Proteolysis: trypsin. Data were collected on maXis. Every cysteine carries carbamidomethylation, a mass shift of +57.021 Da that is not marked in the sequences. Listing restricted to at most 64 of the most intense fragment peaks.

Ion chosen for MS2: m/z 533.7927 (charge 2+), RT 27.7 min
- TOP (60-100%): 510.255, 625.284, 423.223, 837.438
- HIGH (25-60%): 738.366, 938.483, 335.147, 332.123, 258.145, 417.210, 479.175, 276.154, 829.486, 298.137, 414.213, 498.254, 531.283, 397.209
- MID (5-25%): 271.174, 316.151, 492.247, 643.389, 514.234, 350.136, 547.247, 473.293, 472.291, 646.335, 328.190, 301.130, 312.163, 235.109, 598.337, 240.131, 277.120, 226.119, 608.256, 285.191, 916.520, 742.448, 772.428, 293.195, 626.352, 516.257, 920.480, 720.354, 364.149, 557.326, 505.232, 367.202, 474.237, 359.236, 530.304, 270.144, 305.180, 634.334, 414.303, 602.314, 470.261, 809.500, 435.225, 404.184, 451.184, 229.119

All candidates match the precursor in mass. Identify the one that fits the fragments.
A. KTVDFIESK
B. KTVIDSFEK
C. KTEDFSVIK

B = KTVIDSFEK. Matched b and y ions: 4 for A, 9 for B and 3 for C.

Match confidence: 0.99
Annotation: 276.154 = y2 +EK; 423.223 = y3 +F; 510.255 = y4 +S; 625.284 = y5 +D; 738.366 = y6 +I; 837.438 = y7 +V; 938.483 = y8 +T; 557.326 = b5; 920.480 = b8 +SFE; 258.145 = y2-H2O; 492.247 = y4-H2O; 608.256 = y5-NH3; 720.354 = y6-H2O; 626.352 = b6-H2O; 298.137 = int IDS-H2O; 316.151 = int IDS; 332.123 = int DSF-H2O; 350.136 = int DSF; 364.149 = int SFE; 479.175 = int DSFE